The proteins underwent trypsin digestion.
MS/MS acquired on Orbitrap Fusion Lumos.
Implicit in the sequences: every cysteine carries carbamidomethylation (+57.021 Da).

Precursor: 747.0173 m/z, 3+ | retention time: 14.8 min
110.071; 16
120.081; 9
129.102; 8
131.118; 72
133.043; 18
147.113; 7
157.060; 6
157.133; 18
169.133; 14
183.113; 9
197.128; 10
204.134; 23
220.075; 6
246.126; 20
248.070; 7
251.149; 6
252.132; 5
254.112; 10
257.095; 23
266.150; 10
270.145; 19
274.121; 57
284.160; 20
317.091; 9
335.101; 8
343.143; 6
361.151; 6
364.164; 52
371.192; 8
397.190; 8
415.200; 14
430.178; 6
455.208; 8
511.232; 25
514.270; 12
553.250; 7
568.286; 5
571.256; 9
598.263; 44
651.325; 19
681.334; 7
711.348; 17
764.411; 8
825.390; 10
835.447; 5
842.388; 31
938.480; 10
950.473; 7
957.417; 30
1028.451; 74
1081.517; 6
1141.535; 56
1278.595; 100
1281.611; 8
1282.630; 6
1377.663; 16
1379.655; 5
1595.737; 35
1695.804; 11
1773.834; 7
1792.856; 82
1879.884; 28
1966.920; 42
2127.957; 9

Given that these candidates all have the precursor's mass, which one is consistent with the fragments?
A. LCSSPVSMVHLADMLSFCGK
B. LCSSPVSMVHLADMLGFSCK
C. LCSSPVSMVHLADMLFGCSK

Answer: A, LCSSPVSMVHLADMLSFCGK. b and y ions with a match: 16 for A, 13 for B and 13 for C.

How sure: 99%
Ions assigned:
110.071 imm H
120.081 imm F
129.102 y1-H2O
133.043 imm C(cam)
147.113 y1
169.133 PV-CO internal
197.128 PV internal
204.134 y2
220.075 CS-CO internal
246.126 a2
248.070 CS internal
251.149 HL internal
266.150 SPV-H2O internal
274.121 b2
284.160 SPV internal
317.091 CSS-H2O internal
335.101 CSS internal
343.143 b3-H2O
361.151 b3
364.164 y3
371.192 SSPV internal
415.200 PVSM internal
430.178 b4-H2O
455.208 SMVH internal
511.232 y4
514.270 PVSMV internal
598.263 y5
651.325 PVSMVH internal
711.348 y6
842.388 y7
957.417 y8
1028.451 y9
1141.535 y10
1278.595 y11
1282.630 b12
1377.663 y12
1595.737 y14
1773.834 y16-H2O